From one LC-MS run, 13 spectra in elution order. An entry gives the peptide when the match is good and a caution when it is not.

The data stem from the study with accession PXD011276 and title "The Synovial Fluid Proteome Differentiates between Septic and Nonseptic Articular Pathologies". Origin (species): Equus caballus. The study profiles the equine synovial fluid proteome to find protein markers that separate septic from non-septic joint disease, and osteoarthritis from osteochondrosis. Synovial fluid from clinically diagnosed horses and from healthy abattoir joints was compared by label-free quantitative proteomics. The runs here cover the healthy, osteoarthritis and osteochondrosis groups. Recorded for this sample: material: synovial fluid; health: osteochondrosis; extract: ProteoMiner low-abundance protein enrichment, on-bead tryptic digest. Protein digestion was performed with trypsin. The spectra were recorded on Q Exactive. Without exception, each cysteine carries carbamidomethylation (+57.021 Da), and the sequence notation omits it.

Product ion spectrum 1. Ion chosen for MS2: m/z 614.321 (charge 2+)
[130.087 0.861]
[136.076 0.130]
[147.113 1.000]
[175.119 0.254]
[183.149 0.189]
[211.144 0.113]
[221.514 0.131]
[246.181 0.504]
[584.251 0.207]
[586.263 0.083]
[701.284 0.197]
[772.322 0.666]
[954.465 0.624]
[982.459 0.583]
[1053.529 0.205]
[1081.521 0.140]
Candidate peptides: {"DGQERDAPIVK": "almost certain"}
Bonds covered: 5 of 10
Ion assignments:
| m/z | ion |
|---|---|
| 147.113 | y1+ +K |
| 246.181 | y2+ +V |
| 586.263 | b5+ |
| 701.284 | b6+ +D |
| 772.322 | b7+ +A |
| 982.459 | b9+ +PI |
| 1081.521 | b10+ +V |
| 130.087 | y1-NH3+ |
| 954.465 | a9+ |
| 1053.529 | a10+ |
| 183.149 | int PI-CO |
| 211.144 | int PI |

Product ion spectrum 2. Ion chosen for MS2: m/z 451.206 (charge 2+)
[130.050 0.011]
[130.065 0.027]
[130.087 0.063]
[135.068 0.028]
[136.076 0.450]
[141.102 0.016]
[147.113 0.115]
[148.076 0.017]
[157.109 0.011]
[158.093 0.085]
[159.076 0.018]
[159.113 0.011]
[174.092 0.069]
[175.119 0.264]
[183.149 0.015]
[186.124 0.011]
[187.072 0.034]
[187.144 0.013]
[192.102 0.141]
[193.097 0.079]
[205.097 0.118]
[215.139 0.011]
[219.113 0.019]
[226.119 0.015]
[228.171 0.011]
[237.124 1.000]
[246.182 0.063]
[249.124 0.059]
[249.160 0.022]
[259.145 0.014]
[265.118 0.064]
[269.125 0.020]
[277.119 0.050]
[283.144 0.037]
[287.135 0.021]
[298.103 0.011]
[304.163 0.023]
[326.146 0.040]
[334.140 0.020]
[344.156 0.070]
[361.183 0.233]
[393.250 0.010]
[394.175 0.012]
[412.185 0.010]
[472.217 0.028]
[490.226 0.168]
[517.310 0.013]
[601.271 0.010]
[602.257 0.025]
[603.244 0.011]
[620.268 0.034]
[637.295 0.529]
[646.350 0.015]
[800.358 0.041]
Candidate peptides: {"TYFEGER": "almost certain"}
Bonds covered: 6 of 6
Ion assignments:
| m/z | ion |
|---|---|
| 175.119 | y1+ +R |
| 304.163 | y2+ +E |
| 361.183 | y3+ +G |
| 490.226 | y4+ +E |
| 637.295 | y5+ +F |
| 800.358 | y6+ +Y |
| 265.118 | b2+ +TY |
| 412.185 | b3+ +F |
| 157.109 | y1-H2O+ |
| 158.093 | y1-NH3+ |
| 287.135 | y2-NH3+ |
| 344.156 | y3-NH3+ |
| 472.217 | y4-H2O+ |
| 620.268 | y5-NH3+ |
| 394.175 | b3-H2O+ |
| 237.124 | a2+ |
| 159.076 | int EG-CO |
| 187.072 | int EG |
| 249.124 | int FE-CO |
| 277.119 | int FE |
| 334.140 | int FEG |
| 136.076 | Imm-Y |

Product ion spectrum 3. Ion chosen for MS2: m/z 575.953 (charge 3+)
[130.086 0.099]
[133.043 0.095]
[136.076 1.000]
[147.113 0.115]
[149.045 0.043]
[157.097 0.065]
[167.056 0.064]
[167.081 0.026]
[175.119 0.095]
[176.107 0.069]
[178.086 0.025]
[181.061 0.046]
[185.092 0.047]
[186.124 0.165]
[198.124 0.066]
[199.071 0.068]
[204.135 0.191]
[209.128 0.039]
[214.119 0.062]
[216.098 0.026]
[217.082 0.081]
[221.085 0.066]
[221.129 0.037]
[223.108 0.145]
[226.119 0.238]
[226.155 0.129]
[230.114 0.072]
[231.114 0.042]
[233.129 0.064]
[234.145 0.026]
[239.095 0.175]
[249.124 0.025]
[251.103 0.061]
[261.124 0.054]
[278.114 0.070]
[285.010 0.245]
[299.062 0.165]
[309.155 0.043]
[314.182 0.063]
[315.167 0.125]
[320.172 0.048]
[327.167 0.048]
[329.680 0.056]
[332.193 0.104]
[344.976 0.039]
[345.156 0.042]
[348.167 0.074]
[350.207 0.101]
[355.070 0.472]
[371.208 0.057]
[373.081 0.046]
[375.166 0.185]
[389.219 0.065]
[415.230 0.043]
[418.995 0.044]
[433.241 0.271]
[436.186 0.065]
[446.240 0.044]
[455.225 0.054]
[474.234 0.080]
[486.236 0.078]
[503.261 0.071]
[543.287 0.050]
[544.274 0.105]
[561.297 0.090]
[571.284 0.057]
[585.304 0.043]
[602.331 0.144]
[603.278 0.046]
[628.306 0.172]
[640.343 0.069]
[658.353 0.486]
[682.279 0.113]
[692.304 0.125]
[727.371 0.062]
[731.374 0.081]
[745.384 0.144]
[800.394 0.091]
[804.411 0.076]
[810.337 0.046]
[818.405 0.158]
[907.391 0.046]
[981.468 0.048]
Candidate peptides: {"KPYNVESYSPQTQGK": "almost certain"}
Bonds covered: 13 of 14
Ion assignments:
| m/z | ion |
|---|---|
| 147.113 | y1+ +K |
| 204.135 | y2+ +G |
| 332.193 | y3+ +Q |
| 433.241 | y4+ +T |
| 561.297 | y5+ +Q |
| 658.353 | y6+ +P |
| 329.680 | y6++ |
| 745.384 | y7+ +S |
| 226.155 | b2+ +KP |
| 389.219 | b3+ +Y |
| 503.261 | b4+ +N |
| 602.331 | b5+ +V |
| 731.374 | b6+ +E |
| 818.405 | b7+ +S |
| 981.468 | b8+ +Y |
| 130.086 | y1-NH3+ |
| 186.124 | y2-H2O+ |
| 314.182 | y3-H2O+ |
| 315.167 | y3-NH3+ |
| 415.230 | y4-H2O+ |
| 543.287 | y5-H2O+ |
| 544.274 | y5-NH3+ |
| 640.343 | y6-H2O+ |
| 727.371 | y7-H2O+ |
| 209.128 | b2-NH3+ |
| 371.208 | b3-H2O+ |
| 486.236 | b4-NH3+ |
| 585.304 | b5-NH3+ |
| 800.394 | b7-H2O+ |
| 157.097 | int SP-CO |
| 167.081 | int SP-H2O |
| 185.092 | int SP |
| 198.124 | int PQ-CO |
| 199.071 | int ES-H2O |
| 214.119 | int NV |
| 217.082 | int ES |
| 223.108 | int SY-CO |
| 226.119 | int PQ |
| 230.114 | int QT |
| 233.129 | int PY-CO |
| 251.103 | int SY |
| 261.124 | int PY |
| 278.114 | int YN |
| 309.155 | int PQT-H2O |
| 327.167 | int PQT |
| 375.166 | int PYN |
| 455.225 | int PQTQ |
| 474.234 | int PYNV |
| 603.278 | int PYNVE |
| 136.076 | Imm-Y |

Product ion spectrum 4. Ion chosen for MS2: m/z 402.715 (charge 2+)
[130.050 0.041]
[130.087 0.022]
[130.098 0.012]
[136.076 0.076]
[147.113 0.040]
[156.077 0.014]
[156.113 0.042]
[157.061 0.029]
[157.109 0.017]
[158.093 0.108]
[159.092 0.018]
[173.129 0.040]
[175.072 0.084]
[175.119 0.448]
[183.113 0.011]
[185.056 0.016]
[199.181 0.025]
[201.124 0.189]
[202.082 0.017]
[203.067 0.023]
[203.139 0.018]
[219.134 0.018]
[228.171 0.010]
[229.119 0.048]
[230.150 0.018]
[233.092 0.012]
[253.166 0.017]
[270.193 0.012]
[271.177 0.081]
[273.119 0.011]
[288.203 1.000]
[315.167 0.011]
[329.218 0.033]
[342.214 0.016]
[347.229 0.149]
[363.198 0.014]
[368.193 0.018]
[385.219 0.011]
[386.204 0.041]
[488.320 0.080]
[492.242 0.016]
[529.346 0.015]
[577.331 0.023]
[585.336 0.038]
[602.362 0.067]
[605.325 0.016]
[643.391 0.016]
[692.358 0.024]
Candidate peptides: {"DSNSLIR": "highly likely"}
Bonds covered: 4 of 6
Ion assignments:
| m/z | ion |
|---|---|
| 175.119 | y1+ +R |
| 288.203 | y2+ +I |
| 488.320 | y4+ +SL |
| 602.362 | y5+ +N |
| 203.067 | b2+ +DS |
| 157.109 | y1-H2O+ |
| 158.093 | y1-NH3+ |
| 270.193 | y2-H2O+ |
| 271.177 | y2-NH3+ |
| 585.336 | y5-NH3+ |
| 185.056 | b2-H2O+ |
| 175.072 | a2+ |
| 173.129 | int SL-CO |
| 183.113 | int SL-H2O |
| 201.124 | int SL |
| 202.082 | int SN |
| 315.167 | int NSL |

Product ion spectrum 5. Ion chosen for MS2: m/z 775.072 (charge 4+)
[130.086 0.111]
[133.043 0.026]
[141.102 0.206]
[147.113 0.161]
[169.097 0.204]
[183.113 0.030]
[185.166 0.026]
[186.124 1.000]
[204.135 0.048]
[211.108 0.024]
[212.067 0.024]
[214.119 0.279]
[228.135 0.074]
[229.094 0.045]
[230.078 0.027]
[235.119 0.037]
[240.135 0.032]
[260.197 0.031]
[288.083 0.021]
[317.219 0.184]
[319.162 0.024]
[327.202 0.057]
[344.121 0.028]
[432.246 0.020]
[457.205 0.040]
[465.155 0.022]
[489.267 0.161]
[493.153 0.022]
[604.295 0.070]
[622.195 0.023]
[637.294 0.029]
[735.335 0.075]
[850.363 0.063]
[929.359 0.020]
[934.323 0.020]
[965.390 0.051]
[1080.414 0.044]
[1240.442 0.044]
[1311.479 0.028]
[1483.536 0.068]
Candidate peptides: {"NVLNNDQKDTDGDGKGDACDDDMDGDGIK": "almost certain"}
Bonds covered: 15 of 28
Ion assignments:
| m/z | ion |
|---|---|
| 147.113 | y1+ +K |
| 260.197 | y2+ +I |
| 317.219 | y3+ +G |
| 432.246 | y4+ +D |
| 489.267 | y5+ +G |
| 604.295 | y6+ +D |
| 735.335 | y7+ +M |
| 850.363 | y8+ +D |
| 965.390 | y9+ +D |
| 1080.414 | y10+ +D |
| 1240.442 | y11+ +C |
| 1311.479 | y12+ +A |
| 1483.536 | y14+ +GD |
| 214.119 | b2+ +NV |
| 327.202 | b3+ +L |
| 130.086 | y1-NH3+ |
| 186.124 | a2+ |
| 228.135 | int LN |
| 229.094 | int NN |
| 230.078 | int ND |
| 288.083 | int DGD |
| 344.121 | int NND |
| 457.205 | int LNND |
| 133.043 | Imm-C(cam) |

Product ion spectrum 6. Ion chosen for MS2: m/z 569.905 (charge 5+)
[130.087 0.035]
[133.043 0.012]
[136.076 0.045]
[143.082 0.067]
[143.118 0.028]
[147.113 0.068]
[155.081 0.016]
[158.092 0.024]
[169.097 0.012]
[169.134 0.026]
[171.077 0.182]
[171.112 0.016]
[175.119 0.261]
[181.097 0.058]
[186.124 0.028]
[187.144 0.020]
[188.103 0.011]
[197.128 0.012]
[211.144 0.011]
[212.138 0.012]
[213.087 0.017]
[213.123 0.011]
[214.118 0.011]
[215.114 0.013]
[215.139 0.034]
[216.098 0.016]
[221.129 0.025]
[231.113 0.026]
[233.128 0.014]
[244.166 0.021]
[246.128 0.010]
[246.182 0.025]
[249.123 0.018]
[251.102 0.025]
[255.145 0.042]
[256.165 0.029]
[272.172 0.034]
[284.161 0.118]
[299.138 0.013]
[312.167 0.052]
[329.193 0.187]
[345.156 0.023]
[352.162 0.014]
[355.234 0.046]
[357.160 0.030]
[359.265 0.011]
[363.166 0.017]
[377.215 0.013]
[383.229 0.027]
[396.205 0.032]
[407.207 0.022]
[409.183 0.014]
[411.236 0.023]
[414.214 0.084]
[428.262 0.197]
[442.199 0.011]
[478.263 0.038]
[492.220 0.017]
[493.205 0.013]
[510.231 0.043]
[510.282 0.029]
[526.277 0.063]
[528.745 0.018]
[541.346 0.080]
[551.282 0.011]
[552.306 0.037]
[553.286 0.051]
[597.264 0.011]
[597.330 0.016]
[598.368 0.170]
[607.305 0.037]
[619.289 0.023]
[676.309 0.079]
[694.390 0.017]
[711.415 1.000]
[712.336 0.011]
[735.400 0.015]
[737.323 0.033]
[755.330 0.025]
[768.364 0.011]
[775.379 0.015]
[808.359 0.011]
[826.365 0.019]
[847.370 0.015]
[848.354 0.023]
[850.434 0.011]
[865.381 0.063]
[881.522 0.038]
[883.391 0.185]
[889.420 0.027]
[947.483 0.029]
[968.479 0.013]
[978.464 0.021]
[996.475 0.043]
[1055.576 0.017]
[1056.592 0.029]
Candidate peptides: {"LRRPIAFSDHVHPVCLPDKETTTR": "highly likely"}
Bonds covered: 10 of 23
Ion assignments:
| m/z | ion |
|---|---|
| 175.119 | y1+ +R |
| 377.215 | y3+ +TT |
| 478.263 | y4+ +T |
| 607.305 | y5+ +E |
| 735.400 | y6+ +K |
| 850.434 | y7+ +D |
| 947.483 | y8+ +P |
| 996.475 | y17++ |
| 1056.592 | b9+ |
| 597.330 | b10++ +H |
| 158.092 | y1-NH3+ |
| 133.043 | Imm-C(cam) |
Probable second peptide in the scan: FTNVGPDTMR/2 at m/z 569.27, with b2+ 249.123, b3+ 363.166, y3+ 407.207, y5+ 619.289, y6+ 676.309, y7+ 775.379, y8+ 889.420

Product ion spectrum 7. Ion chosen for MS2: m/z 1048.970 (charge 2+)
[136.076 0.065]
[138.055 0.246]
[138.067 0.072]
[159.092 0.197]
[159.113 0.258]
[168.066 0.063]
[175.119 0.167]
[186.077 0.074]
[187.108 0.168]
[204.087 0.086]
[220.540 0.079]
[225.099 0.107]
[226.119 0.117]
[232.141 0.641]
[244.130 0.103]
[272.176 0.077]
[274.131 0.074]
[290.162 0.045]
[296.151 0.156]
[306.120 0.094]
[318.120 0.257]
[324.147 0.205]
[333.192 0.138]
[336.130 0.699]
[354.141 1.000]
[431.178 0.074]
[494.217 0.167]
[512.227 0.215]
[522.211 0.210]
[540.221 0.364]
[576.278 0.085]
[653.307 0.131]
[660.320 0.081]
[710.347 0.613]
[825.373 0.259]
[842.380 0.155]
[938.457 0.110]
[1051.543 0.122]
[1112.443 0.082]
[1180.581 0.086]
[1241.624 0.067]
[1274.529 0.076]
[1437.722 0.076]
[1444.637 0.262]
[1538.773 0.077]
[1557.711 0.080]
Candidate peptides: {"ESHWIGLTDSEHENEWK": "highly likely"}
Bonds covered: 7 of 16
Ion assignments:
| m/z | ion |
|---|---|
| 333.192 | y2+ +WK |
| 576.278 | y4+ +NE |
| 842.380 | y6+ +HE |
| 1274.529 | y10+ |
| 1444.637 | y12+ +GL |
| 1557.711 | y13+ +I |
| 354.141 | b3+ +ESH |
| 540.221 | b4+ +W |
| 653.307 | b5+ +I |
| 336.130 | b3-H2O+ |
| 522.211 | b4-H2O+ |
| 512.227 | a4+ |
| 159.092 | Imm-W |

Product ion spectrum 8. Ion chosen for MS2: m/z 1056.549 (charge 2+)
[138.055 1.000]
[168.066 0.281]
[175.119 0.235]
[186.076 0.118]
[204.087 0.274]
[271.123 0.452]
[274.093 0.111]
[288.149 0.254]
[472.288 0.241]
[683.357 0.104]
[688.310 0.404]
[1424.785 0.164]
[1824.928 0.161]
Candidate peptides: {"MRPSTDTLVVTVENSHGLR": "about even"}
Ion assignments:
| m/z | ion |
|---|---|
| 175.119 | y1+ +R |
| 683.357 | y6+ |
| 1424.785 | y13+ |
| 1824.928 | y17+ |
| 288.149 | b2+ +MR |
| 688.310 | b6+ |
| 271.123 | b2-NH3+ |

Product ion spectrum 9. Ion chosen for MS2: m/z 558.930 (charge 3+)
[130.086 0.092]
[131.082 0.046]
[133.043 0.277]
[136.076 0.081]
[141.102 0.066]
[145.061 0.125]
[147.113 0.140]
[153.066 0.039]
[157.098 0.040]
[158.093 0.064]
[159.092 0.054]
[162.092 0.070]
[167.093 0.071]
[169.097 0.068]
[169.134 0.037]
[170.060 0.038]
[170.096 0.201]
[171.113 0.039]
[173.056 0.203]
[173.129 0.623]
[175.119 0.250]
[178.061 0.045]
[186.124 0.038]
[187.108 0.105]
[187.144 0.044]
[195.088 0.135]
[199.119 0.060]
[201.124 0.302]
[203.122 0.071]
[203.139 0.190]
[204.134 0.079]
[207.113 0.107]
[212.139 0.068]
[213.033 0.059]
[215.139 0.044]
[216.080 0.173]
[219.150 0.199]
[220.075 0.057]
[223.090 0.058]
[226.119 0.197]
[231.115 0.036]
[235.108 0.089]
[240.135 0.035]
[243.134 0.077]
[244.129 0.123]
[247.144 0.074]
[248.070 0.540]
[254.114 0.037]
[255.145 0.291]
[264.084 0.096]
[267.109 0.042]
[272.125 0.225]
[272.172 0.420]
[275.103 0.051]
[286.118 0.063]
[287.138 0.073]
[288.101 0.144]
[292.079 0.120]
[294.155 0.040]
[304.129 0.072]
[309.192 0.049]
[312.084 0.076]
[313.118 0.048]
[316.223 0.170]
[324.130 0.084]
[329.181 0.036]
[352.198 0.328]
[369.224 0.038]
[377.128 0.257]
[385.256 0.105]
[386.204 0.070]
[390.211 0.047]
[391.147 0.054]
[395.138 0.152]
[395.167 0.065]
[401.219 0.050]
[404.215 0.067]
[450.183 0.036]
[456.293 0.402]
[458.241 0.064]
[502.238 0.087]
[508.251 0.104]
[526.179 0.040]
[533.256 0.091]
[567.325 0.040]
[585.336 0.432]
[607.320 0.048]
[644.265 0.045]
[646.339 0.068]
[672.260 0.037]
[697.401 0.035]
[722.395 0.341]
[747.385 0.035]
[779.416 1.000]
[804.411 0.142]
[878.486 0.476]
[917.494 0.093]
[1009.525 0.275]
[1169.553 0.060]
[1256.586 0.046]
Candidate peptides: {"GDVFSCMVGHEALPR": "almost certain"}
Bonds covered: 13 of 14
Ion assignments:
| m/z | ion |
|---|---|
| 175.119 | y1+ +R |
| 272.172 | y2+ +P |
| 385.256 | y3+ +L |
| 456.293 | y4+ +A |
| 585.336 | y5+ +E |
| 722.395 | y6+ +H |
| 779.416 | y7+ +G |
| 390.211 | y7++ |
| 878.486 | y8+ +V |
| 1009.525 | y9+ +M |
| 1169.553 | y10+ +C |
| 1256.586 | y11+ +S |
| 173.056 | b2+ +GD |
| 272.125 | b3+ +V |
| 158.093 | y1-NH3+ |
| 255.145 | y2-NH3+ |
| 567.325 | y5-H2O+ |
| 254.114 | b3-H2O+ |
| 145.061 | a2+ |
| 244.129 | a3+ |
| 294.155 | int VGH |
| 324.130 | int GHE |
| 377.128 | int FSC-H2O |
| 391.147 | int CMV |
| 395.138 | int FSC |
| 395.167 | int GHEA |
| 526.179 | int FSCM |
| 133.043 | Imm-C(cam) |

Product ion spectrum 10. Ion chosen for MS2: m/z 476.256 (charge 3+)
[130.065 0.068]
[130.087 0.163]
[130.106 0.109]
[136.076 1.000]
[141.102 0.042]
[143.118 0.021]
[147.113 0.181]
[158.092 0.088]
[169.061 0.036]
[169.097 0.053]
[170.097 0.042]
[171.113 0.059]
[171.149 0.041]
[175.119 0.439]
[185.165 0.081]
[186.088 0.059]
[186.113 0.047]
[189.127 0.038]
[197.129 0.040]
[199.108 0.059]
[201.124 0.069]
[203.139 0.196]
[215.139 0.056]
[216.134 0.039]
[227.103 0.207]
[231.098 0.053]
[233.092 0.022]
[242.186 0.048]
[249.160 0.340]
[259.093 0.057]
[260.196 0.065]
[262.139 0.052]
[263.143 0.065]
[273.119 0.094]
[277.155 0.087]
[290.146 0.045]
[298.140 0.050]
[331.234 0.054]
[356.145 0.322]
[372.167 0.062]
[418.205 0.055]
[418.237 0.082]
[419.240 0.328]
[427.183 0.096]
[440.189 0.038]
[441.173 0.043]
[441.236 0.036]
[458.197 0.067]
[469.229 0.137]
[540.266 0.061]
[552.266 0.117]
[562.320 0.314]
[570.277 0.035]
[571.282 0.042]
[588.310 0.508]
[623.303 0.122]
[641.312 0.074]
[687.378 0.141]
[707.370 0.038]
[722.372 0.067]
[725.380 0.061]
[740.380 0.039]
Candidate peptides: {"APEELTVVLGQDR": "almost certain"}
Bonds covered: 10 of 12
Ion assignments:
| m/z | ion |
|---|---|
| 175.119 | y1+ +R |
| 290.146 | y2+ +D |
| 418.205 | y3+ +Q |
| 588.310 | y5+ +LG |
| 687.378 | y6+ +V |
| 169.097 | b2+ +AP |
| 298.140 | b3+ +E |
| 427.183 | b4+ +E |
| 540.266 | b5+ +L |
| 641.312 | b6+ +T |
| 740.380 | b7+ +V |
| 158.092 | y1-NH3+ |
| 273.119 | y2-NH3+ |
| 458.197 | y4-NH3+ |
| 571.282 | y5-NH3+ |
| 623.303 | b6-H2O+ |
| 722.372 | b7-H2O+ |
| 141.102 | a2+ |
| 356.145 | int PEE |
| 469.229 | int PEEL |
| 570.277 | int PEELT |

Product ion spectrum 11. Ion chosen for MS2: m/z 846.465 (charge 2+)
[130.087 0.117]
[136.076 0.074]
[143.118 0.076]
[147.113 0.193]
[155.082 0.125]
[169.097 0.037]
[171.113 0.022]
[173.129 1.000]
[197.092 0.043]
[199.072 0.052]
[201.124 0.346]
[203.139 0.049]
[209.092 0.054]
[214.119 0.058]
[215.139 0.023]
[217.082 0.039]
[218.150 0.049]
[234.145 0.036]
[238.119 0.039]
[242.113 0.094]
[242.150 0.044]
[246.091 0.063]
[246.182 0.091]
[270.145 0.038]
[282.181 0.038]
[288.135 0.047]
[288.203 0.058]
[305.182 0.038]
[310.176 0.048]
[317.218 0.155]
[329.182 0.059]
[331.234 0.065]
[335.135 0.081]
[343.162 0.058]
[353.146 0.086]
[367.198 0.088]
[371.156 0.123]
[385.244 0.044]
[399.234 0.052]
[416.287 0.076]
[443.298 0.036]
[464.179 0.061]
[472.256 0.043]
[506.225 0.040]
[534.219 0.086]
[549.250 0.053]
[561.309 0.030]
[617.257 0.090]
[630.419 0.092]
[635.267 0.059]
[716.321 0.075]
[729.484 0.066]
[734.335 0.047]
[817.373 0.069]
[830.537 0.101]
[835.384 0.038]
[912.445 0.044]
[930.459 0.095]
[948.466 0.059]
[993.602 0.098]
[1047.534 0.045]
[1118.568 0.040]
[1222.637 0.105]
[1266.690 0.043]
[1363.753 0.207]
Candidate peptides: {"SLQPGSEYTVTLVAVK": "almost certain"}
Bonds covered: 11 of 15
Ion assignments:
| m/z | ion |
|---|---|
| 147.113 | y1+ +K |
| 246.182 | y2+ +V |
| 317.218 | y3+ +A |
| 416.287 | y4+ +V |
| 630.419 | y6+ +TL |
| 729.484 | y7+ +V |
| 830.537 | y8+ +T |
| 993.602 | y9+ +Y |
| 1266.690 | y12+ +GSE |
| 1363.753 | y13+ +P |
| 201.124 | b2+ +SL |
| 329.182 | b3+ +Q |
| 130.087 | y1-NH3+ |
| 173.129 | a2+ |
| 143.118 | int VA-CO |
| 155.082 | int PG |
| 171.113 | int VA |
| 199.072 | int SE-H2O |
| 215.139 | int TL |
| 217.082 | int SE |
| 242.113 | int PGS |
| 242.150 | int LQ |
| 371.156 | int PGSE |
| 385.244 | int TLVA |
| 534.219 | int PGSEY |
| 635.267 | int PGSEYT |
| 136.076 | Imm-Y |

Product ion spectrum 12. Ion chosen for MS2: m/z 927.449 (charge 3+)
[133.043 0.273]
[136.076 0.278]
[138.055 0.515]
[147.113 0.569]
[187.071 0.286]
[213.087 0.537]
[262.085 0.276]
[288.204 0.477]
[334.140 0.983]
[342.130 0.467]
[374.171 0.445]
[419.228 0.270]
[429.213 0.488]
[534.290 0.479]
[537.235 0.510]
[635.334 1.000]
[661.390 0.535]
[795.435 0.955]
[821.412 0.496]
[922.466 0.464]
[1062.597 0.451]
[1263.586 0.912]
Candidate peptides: {"EGFLLQGQGVITCNPDETWTQTSAK": "highly likely"}
Bonds covered: 8 of 24
Ion assignments:
| m/z | ion |
|---|---|
| 147.113 | y1+ +K |
| 534.290 | y5+ |
| 635.334 | y6+ +T |
| 821.412 | y7+ +W |
| 922.466 | y8+ +T |
| 1263.586 | y11+ +PDE |
| 187.071 | b2+ +EG |
| 334.140 | b3+ +F |
| 429.213 | b4-H2O+ |
| 213.087 | int PD |
| 262.085 | int TC |
| 342.130 | int PDE |
| 133.043 | Imm-C(cam) |

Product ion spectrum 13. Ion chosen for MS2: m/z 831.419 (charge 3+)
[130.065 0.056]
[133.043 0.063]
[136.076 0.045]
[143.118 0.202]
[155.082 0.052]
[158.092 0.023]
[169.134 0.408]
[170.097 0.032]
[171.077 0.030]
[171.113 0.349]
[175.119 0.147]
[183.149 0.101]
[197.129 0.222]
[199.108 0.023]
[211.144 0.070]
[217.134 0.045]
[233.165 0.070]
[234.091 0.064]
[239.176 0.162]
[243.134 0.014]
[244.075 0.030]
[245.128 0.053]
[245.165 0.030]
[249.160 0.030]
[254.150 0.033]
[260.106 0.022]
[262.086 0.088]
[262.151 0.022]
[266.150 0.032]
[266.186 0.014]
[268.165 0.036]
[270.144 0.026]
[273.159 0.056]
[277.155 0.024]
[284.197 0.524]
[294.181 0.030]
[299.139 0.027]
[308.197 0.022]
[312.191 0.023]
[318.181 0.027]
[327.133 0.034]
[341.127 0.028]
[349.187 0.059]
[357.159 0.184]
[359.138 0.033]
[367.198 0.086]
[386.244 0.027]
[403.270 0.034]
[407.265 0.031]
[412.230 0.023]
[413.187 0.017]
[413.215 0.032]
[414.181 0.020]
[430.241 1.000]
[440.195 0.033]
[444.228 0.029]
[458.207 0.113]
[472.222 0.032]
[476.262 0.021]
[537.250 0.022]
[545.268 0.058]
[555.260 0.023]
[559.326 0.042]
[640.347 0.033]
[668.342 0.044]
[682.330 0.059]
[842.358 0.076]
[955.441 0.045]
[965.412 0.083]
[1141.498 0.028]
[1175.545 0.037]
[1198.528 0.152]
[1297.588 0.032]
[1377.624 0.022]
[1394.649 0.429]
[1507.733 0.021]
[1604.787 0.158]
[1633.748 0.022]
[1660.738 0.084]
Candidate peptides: {"GLLFPVCTPLPVGGELCHDPASR": "almost certain"}
Bonds covered: 15 of 22
Ion assignments:
| m/z | ion |
|---|---|
| 175.119 | y1+ +R |
| 262.151 | y2+ +S |
| 430.241 | y4+ +PA |
| 545.268 | y5+ +D |
| 682.330 | y6+ +H |
| 842.358 | y7+ +C |
| 955.441 | y8+ +L |
| 1141.498 | y10+ +GE |
| 1198.528 | y11+ +G |
| 1297.588 | y12+ +V |
| 1394.649 | y13+ +P |
| 1507.733 | y14+ +L |
| 1604.787 | y15+ +P |
| 171.113 | b2+ +GL |
| 284.197 | b3+ +L |
| 158.092 | y1-NH3+ |
| 412.230 | y4-H2O+ |
| 413.215 | y4-NH3+ |
| 1377.624 | y13-NH3+ |
| 266.186 | b3-H2O+ |
| 143.118 | a2+ |
| 169.134 | int PV-CO |
| 183.149 | int PL-CO |
| 197.129 | int PV |
| 199.108 | int TP |
| 211.144 | int PL |
| 217.134 | int FP-CO |
| 234.091 | int CT-CO |
| 243.134 | int EL |
| 244.075 | int CT-H2O |
| 245.128 | int FP |
| 254.150 | int PVG |
| 260.106 | int VC |
| 262.086 | int CT |
| 294.181 | int TPL-H2O |
| 308.197 | int PLP |
| 312.191 | int TPL |
| 341.127 | int CTP-H2O |
| 357.159 | int PVC |
| 359.138 | int CTP |
| 407.265 | int PLPV |
| 458.207 | int PVCT |
| 472.222 | int CTPL |
| 555.260 | int PVCTP |
| 668.342 | int PVCTPL |
| 133.043 | Imm-C(cam) |